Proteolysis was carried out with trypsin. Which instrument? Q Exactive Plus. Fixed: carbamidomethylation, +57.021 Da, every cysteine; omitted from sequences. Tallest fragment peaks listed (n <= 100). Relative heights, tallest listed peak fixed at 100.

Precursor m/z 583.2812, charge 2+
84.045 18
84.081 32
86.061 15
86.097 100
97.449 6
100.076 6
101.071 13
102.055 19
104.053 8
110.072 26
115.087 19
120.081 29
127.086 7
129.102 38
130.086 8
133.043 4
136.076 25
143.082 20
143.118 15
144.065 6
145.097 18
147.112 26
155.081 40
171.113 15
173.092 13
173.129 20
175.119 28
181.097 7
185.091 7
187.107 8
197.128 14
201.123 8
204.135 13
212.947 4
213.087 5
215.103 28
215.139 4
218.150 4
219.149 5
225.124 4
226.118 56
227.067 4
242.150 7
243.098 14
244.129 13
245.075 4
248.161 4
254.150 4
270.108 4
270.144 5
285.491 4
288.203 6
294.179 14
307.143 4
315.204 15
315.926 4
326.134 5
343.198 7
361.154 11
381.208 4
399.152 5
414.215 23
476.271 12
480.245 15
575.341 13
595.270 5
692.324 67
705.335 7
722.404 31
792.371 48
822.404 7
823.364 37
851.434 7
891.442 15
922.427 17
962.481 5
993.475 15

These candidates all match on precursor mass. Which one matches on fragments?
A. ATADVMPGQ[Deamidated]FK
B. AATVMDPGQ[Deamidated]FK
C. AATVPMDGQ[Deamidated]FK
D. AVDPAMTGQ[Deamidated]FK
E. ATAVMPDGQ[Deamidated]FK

Answer: E

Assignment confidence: 0.98
Fragment ions: 84.081 immonium K-NH3 | 104.053 immonium M | 120.081 immonium F | 129.102 y1-H2O | 130.086 y1-NH3 | 145.097 a2 | 147.112 y1 | 155.081 b2-H2O | 173.092 b2 | 226.118 b3-H2O | 244.129 b3 | 270.108 internal PDG | 294.179 y2 | 315.204 a4 | 343.198 b4 | 399.152 internal PDGQ[Deamidated] | 480.245 y4 | 595.270 y5 | 692.324 y6 | 823.364 y7 | 922.427 y8 | 993.475 y9